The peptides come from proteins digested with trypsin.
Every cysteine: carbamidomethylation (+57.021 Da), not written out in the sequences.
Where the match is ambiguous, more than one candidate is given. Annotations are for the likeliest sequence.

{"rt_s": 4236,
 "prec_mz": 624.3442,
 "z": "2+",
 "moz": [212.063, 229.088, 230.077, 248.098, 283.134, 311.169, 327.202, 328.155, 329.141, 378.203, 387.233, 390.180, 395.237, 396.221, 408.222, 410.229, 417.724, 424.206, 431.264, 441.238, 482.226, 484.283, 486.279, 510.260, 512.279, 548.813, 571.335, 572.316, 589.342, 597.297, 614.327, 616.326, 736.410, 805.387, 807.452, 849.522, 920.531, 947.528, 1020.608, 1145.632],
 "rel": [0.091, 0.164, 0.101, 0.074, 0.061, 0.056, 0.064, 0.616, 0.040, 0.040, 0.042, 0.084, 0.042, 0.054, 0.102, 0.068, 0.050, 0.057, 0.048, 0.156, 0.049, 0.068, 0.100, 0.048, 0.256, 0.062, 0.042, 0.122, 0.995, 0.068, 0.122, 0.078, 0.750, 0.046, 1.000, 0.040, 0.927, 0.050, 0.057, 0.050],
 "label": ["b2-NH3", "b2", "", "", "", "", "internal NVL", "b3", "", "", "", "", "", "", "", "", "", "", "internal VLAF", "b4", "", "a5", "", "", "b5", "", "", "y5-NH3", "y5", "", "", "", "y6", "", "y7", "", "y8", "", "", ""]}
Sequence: NNVLAFPGIFR (confidence 0.90)
Formula: C59H90N16O14; Calculated mass: 1246.6822 Da; Explained intensity: 76%; Bond coverage: 5 of 10; Specificity: one end was not made by the enzyme